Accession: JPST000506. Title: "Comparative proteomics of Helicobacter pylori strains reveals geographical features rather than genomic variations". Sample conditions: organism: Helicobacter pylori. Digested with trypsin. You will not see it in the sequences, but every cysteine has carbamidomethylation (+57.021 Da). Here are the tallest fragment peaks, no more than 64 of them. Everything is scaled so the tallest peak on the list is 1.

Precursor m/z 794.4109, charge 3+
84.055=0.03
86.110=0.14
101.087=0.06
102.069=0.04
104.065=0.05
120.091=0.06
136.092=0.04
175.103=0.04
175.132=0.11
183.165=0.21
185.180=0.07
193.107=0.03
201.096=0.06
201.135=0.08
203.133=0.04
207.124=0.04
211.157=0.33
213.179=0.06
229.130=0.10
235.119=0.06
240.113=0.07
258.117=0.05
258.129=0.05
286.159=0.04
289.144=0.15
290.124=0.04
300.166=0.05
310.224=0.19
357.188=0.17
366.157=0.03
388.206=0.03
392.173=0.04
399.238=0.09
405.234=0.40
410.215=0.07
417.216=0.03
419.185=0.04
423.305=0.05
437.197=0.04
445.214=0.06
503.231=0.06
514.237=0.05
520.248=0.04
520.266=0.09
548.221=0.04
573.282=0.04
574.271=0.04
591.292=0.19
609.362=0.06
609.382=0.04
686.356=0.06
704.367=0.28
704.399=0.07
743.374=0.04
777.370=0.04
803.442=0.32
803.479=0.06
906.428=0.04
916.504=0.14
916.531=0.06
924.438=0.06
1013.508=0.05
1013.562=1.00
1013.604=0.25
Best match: VEQIGYSFMAEIPLVIADVMR (prob. 99%)
Molecular formula: C108H173N25O31S2; Monoisotopic mass: 2380.2171 Da; Precursor error: -2.6 ppm; Share of listed intensity explained: 48%; Bond coverage: 10 of 20; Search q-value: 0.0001; Measured neutral mass: 2380.211 Da
Fragment annotation:
405.234 y3
520.248 y4
591.292 y5
704.367 y6
803.442 y7
916.531 y8
1013.562 y9
357.188 b3
777.370 b7
924.438 b8
289.144 y2-NH3
388.206 y3-NH3
503.231 y4-NH3
573.282 y5-H2O
574.271 y5-NH3
686.356 y6-H2O
906.428 b8-H2O
445.214 internal MAEI
609.362 internal PLVIAD